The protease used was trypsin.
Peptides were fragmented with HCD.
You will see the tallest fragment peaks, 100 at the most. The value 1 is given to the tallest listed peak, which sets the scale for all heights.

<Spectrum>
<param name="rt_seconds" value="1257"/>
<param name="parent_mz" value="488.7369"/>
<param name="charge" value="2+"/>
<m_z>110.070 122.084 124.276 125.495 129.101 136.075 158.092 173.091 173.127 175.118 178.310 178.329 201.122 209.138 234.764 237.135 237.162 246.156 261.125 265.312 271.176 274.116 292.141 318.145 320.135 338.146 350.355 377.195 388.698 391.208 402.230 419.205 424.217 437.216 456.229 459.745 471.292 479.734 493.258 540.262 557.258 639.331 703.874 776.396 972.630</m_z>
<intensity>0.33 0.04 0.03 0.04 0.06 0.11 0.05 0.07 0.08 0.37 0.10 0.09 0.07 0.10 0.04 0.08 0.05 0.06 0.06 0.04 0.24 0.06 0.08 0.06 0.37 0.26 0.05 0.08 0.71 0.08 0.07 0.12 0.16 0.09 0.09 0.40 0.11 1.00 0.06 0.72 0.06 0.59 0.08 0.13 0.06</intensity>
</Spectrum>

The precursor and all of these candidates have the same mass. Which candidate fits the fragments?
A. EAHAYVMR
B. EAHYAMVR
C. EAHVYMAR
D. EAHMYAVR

(C)
Matched fragment ions of the b and y series: 6 for A, 6 for B, 10 for C and 6 for D.

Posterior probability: 0.99
Explained peaks: precursor-H2O++ 479.734, y4 540.262, y6++ 388.698, y5 639.331, b3-H2O 320.135, y1 175.118, imm. H 110.070, b3 338.146, y7++ 424.217, y6 776.396, b4-H2O 419.205, imm. Y 136.075, HV-CO internal 209.138, b4 437.216, y3 377.195, HV internal 237.135, a2 173.091, y2 246.156, y1-NH3 158.092